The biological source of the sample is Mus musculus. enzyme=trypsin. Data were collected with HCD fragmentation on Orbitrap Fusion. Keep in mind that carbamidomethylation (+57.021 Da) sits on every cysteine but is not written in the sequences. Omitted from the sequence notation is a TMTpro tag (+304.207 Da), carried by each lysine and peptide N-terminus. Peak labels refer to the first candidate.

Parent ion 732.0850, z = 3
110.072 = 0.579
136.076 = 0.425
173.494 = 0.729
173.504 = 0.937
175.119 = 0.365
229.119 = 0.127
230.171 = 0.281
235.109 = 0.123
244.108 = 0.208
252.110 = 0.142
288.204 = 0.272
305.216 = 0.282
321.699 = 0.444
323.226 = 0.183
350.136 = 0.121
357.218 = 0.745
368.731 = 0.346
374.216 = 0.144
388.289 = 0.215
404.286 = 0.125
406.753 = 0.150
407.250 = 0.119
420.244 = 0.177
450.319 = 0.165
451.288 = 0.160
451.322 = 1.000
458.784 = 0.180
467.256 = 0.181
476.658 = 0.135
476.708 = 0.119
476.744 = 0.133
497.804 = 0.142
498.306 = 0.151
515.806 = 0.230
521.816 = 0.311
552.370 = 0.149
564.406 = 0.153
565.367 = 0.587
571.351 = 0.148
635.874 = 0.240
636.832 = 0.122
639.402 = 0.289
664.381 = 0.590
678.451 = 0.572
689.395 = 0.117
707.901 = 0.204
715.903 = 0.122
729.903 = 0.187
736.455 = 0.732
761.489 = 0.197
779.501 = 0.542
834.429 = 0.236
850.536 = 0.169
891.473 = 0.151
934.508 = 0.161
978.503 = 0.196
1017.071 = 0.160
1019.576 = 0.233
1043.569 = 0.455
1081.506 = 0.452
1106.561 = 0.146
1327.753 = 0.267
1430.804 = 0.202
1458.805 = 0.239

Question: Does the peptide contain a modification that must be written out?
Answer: No, there is none to report.

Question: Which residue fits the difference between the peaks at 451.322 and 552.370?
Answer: The gap amounts to 101.048; the matching residue is threonine (T) at residue mass 101.048.

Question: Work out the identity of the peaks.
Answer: [(451.32, "y1+"), (736.46, "y4+"), (664.38, "b9++"), (368.73, "y4++"), (521.82, "b6++"), (639.40, "y3+"), (305.22, "tag ion"), (1327.75, "b9+"), (635.87, "b8++"), (1458.81, "b10+"), (1430.80, "a10+"), (729.90, "b10++"), (552.37, "y2+"), (571.35, "b7++")]

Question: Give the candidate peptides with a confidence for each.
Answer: RPLELEVEGMPSTK
How sure: confident